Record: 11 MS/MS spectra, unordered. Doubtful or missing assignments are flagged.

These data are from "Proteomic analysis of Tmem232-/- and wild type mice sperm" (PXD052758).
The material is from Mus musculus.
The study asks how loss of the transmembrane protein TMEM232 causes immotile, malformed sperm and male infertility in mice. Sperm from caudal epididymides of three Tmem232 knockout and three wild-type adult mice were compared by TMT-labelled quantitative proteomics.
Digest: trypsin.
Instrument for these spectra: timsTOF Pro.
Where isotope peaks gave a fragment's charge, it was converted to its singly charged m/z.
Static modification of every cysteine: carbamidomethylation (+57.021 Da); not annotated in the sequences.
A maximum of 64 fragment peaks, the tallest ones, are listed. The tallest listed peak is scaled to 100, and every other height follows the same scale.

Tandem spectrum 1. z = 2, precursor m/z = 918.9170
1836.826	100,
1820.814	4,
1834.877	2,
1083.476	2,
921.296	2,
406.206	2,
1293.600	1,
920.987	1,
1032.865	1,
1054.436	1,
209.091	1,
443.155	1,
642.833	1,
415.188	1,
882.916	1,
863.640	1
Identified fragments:
  415.188 b(3)
  1083.476 b(9)
  1293.600 y(11)
  1836.826 precursor
Candidate: REEEPEVVDSFDTER
How sure: uncertain
Other possibilities: none
Precursor neutral mass: 1835.819 Da

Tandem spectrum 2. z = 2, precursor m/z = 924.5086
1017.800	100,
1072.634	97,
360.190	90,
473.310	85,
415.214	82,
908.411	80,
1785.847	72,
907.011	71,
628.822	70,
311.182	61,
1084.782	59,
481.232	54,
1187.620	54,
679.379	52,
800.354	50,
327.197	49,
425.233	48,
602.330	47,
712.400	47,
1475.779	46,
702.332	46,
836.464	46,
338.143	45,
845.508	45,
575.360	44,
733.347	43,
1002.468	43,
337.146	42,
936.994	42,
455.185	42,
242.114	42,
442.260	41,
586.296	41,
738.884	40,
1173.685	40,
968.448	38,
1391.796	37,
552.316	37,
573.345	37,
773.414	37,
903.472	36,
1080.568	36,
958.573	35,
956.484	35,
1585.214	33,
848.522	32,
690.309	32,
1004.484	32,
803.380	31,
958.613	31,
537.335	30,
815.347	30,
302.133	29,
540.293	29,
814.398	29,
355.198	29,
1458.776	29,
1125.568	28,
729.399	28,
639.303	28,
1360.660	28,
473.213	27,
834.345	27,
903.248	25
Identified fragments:
  242.114 b(3)-H2O
  355.198 b(4)-H2O
  473.310 y(5)
  729.399 y(16)-H2O^2
  836.464 y(18)-H2O^2
  845.508 y(9)
  1072.634 y(11)
  1173.685 y(12)
  1458.776 y(16)-NH3
Candidate: SATISGSATNLASLTAALAK
How sure: probable
Other possibilities: none
Protein match: Kinesin family member 13B (Kif13b, A0A286YCV9); Precursor neutral mass: 1847.003 Da

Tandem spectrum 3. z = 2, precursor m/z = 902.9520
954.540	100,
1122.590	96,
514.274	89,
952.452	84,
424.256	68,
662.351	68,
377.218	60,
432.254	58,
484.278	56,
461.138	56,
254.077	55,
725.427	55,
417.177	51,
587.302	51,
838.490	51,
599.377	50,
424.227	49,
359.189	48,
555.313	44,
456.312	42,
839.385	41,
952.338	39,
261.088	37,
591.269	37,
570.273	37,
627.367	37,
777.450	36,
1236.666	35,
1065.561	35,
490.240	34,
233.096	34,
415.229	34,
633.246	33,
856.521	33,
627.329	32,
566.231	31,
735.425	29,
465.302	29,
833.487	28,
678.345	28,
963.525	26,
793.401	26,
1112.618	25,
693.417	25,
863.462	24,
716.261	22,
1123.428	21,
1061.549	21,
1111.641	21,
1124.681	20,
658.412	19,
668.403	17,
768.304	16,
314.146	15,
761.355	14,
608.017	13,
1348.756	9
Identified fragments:
  233.096 a(2)
  261.088 b(2)
  377.218 y(3)
  514.274 y(4)
  566.231 b(5)
  627.367 y(5)
  662.351 y(12)-NH3^2
  954.540 y(8)
Candidate: EMFGTEGVDIVLHVMK
How sure: probable
Other possibilities: none
Protein match: Cilia- and flagella-associated protein 69 (Cfap69, Q8BH53); Precursor neutral mass: 1803.889 Da

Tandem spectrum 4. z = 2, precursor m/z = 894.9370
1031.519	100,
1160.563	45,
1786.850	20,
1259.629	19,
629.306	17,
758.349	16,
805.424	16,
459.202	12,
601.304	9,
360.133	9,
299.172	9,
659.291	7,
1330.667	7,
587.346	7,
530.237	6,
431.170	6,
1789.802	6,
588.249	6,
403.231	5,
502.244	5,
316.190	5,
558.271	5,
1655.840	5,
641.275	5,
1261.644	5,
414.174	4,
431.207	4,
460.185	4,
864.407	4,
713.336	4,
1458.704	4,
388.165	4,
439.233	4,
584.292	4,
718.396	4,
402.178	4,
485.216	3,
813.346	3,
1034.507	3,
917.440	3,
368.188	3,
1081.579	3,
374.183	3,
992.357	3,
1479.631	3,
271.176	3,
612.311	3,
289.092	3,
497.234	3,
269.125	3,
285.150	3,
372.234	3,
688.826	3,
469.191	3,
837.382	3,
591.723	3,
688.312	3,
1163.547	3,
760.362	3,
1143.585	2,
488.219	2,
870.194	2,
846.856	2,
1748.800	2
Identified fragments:
  271.176 a(4)
  299.172 b(4)
  360.133 internal-GACA
  388.165 internal-VGAC
  402.178 internal-ACAV
  403.231 y(3)
  431.207 a(5)
  459.202 b(5)
  460.185 internal-CAVE
  502.244 a(6)
  530.237 b(6)
  587.346 y(5)
  629.306 b(7)
  718.396 y(6)
  758.349 b(8)
  805.424 y(7)
  917.440 y(8)-NH3
  1031.519 y(9)
  1160.563 y(10)
  1259.629 y(11)
  1330.667 y(12)
Candidate: AVGACAVEPESMAIIDR
How sure: secure
Other possibilities: none
Protein match: Outer dynein arm-docking complex subunit 2 (Odad2, B2RY50); Precursor neutral mass: 1787.859 Da

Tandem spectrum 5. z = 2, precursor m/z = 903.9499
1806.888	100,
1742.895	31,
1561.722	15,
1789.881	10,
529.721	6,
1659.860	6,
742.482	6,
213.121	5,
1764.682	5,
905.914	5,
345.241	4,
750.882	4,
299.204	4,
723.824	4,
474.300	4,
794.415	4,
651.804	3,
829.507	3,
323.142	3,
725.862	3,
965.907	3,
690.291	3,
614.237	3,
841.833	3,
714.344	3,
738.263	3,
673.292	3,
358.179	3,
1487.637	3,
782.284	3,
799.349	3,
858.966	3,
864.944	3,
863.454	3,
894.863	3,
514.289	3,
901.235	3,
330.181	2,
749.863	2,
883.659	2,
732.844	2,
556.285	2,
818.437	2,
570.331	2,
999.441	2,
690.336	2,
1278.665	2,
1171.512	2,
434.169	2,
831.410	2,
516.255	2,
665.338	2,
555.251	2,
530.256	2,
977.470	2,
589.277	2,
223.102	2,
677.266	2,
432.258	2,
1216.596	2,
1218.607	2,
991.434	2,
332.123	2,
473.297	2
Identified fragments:
  330.181 a(3)
  358.179 b(3)
  742.482 y(8)
  829.507 y(9)
  1561.722 b(15)
  1659.860 y(16)
  1806.888 precursor
Candidate: M[+15.9949]PLCDKCGSGIVGAVVK
How sure: probable
Other possibilities: none
Protein match: PDZ and LIM domain protein 3 (Pdlim3, O70209); Precursor neutral mass: 1805.885 Da

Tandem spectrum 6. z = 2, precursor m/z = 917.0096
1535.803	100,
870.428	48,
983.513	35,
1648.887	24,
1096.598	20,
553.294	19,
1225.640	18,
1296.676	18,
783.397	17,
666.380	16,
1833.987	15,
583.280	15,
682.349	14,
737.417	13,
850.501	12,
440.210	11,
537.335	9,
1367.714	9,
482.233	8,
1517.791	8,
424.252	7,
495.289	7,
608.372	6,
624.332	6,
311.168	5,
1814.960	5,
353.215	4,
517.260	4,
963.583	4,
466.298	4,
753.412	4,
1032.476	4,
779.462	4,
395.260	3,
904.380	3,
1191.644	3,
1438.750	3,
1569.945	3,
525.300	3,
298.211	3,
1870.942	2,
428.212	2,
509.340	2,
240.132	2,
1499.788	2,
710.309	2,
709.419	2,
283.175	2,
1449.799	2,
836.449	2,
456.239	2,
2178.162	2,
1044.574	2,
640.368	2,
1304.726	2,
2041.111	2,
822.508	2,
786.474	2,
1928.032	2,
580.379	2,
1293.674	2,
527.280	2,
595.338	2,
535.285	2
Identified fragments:
  240.132 internal-PAA
  298.211 b(3)
  311.168 internal-PAAA
  353.215 internal-ALPA
  395.260 b(4)
  440.210 internal-PAAAE
  466.298 b(5)
  482.233 y(4)
  509.340 a(6)
  537.335 b(6)
  553.294 internal-PAAAEL
  580.379 a(7)
  583.280 y(5)
  608.372 b(7)
  682.349 y(6)
  709.419 a(8)
  737.417 b(8)
  783.397 y(7)
  822.508 a(9)
  850.501 b(9)
  870.428 y(8)
  963.583 b(10)
  983.513 y(9)
  1096.598 y(10)
  1225.640 y(11)
  1296.676 y(12)
  1367.714 y(13)
  1438.750 y(14)
  1517.791 y(15)-H2O
  1535.803 y(15)
  1648.887 y(16)
Candidate: LALPAAAELLSTVTGYSR
How sure: secure
Other possibilities: none
Precursor neutral mass: 1832.005 Da

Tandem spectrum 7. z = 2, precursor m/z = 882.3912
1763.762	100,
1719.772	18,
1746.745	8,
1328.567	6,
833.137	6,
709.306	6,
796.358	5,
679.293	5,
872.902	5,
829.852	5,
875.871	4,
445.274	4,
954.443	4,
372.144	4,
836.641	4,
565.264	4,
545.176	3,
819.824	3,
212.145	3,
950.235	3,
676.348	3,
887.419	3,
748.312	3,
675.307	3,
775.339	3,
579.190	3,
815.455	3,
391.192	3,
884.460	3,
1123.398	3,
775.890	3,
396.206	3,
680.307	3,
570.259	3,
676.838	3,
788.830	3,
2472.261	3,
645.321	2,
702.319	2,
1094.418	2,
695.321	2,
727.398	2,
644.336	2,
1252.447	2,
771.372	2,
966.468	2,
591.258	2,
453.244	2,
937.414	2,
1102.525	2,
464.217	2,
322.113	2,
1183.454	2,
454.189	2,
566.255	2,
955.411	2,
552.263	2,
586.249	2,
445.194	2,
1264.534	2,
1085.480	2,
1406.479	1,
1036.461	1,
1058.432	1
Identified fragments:
  445.194 b(8)-H2O^2
  565.264 y(4)
  591.258 b(10)-H2O^2
  679.293 b(6)
  937.414 y(7)-NH3
  954.443 y(7)
  1036.461 b(9)
  1085.480 y(8)
  1183.454 y(9)-NH3
  1328.567 b(11)
Candidate: KSGYQDMPEYENFR
How sure: probable
Other possibilities: none
Protein match: Protein transport protein Sec23A (Sec23a, Q01405); Precursor neutral mass: 1762.768 Da

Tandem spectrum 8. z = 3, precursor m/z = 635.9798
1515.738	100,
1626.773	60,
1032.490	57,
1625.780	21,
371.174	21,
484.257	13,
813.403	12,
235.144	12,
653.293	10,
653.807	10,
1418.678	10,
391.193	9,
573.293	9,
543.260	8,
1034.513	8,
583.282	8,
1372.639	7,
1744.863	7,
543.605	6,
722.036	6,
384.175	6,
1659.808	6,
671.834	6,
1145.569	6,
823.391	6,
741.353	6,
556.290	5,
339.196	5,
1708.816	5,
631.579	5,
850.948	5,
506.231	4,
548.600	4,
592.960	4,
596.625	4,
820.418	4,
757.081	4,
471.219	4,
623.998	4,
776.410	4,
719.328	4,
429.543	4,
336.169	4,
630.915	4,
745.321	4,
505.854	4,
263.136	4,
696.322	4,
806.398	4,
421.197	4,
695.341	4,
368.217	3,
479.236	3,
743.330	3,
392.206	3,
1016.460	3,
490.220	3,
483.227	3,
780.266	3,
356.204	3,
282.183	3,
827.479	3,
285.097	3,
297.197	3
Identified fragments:
  235.144 a(2)
  263.136 b(2)
  371.174 internal-PIC
  391.193 b(3)
  471.219 b(4)-NH3
  484.257 internal-PICL
  548.600 y(13)^3
  573.293 y(9)^2
  653.293 y(10)^2
  741.353 b(12)-NH3^2
  806.398 y(6)
  813.403 y(13)-H2O^2
  1032.490 y(8)
  1145.569 y(9)
  1418.678 y(11)
  1515.738 y(12)
  1625.780 y(13)-H2O
  1626.773 y(13)-NH3
Candidate: YVQPICLPEHNFNFK
How sure: secure
Other possibilities: none
Protein match: Inactive serine protease 45 (Prss45, Q8K4I7); Precursor neutral mass: 1904.918 Da

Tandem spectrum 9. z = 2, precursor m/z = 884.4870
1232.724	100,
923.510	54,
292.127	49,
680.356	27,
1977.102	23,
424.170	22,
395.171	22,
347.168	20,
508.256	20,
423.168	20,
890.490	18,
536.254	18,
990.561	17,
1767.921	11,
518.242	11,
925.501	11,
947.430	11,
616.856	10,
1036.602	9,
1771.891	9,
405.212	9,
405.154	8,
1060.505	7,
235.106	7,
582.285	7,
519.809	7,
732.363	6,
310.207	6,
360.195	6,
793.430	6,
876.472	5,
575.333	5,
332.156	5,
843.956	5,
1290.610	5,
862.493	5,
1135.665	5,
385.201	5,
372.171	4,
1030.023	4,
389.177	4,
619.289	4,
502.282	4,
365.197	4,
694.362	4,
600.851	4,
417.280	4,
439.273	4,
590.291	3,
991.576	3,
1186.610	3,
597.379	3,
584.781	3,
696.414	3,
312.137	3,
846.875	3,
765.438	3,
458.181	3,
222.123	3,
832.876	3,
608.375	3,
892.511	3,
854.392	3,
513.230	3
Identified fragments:
  235.106 b(2)
  292.127 b(3)
  347.168 internal-AFAG
  395.171 a(4)
  405.154 b(4)-H2O
  405.212 y(8)-NH3^2
  423.168 b(4)
  508.256 a(5)
  518.242 b(5)-H2O
  536.254 b(5)
  616.856 y(12)^2
  732.363 b(7)
  923.510 y(9)
  1036.602 y(10)
  1135.665 y(11)
  1232.724 y(12)
Candidate: SFGMIPVLPAFAGHVPK
How sure: probable
Other possibilities: none
Protein match: Alpha-N-acetylglucosaminidase (Naglu, O88325); Precursor neutral mass: 1766.959 Da

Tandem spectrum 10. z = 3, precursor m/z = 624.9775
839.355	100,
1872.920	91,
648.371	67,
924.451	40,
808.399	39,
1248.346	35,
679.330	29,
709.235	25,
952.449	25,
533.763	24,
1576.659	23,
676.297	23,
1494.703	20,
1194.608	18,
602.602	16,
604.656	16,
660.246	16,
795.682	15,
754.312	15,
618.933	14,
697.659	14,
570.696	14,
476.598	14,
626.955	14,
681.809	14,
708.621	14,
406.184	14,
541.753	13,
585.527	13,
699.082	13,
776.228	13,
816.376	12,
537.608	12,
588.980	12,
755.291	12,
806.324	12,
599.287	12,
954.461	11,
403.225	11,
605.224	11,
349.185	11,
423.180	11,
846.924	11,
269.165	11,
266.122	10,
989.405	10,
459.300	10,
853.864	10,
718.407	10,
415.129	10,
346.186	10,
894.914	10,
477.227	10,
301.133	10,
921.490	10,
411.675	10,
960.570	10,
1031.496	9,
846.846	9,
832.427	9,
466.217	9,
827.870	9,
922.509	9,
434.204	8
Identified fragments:
  648.371 y(6)
  679.330 b(6)
  808.399 y(7)
  839.355 b(7)
  921.490 y(8)
  924.451 a(8)
  952.449 b(8)
  1194.608 y(10)
  1494.703 y(12)
  1872.920 precursor
Candidate: LGAHYHCIICSATITR
How sure: probable
Other possibilities: none
Protein match: tRNA (guanine(27)-N(2))-dimethyltransferase (Trmt1l, A2RSY6); Precursor neutral mass: 1871.911 Da

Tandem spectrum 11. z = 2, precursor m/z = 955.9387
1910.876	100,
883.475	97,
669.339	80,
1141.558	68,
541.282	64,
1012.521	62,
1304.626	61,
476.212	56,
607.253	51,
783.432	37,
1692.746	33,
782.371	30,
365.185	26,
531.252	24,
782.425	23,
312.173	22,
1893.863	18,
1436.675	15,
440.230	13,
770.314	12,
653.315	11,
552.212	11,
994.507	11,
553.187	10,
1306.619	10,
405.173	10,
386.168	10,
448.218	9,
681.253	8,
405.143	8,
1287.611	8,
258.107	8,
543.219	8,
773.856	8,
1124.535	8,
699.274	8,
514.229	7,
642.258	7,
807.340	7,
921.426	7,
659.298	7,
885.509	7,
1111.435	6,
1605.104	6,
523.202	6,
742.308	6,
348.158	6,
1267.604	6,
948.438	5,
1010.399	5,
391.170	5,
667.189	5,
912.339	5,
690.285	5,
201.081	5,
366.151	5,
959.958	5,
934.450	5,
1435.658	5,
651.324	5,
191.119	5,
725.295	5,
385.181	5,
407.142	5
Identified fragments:
  191.119 a(2)
  258.107 internal-EQ
  312.173 y(2)
  348.158 b(3)
  405.173 internal-FEQ
  440.230 y(3)
  448.218 a(4)
  476.212 b(4)
  523.202 internal-YEET
  541.282 y(4)
  552.212 internal-EQMY
  607.253 b(5)
  651.324 y(5)-H2O
  669.339 y(5)
  770.314 b(6)
  773.856 y(12)-NH3^2
  782.371 y(12)^2
  782.425 y(6)
  883.475 y(7)
  994.507 y(8)-H2O
  1010.399 b(8)-H2O
  1012.521 y(8)
  1111.435 b(9)-H2O
  1124.535 y(9)-NH3
  1141.558 y(9)
  1287.611 y(10)-NH3
  1304.626 y(10)
  1435.658 y(11)
  1692.746 y(13)
  1910.876 precursor
Candidate: AFEQMYEETLQTQHR
How sure: secure
Other possibilities: none
Protein match: ATP-binding cassette sub-family B member 5 (Abcb5, B5X0E4); Precursor neutral mass: 1909.863 Da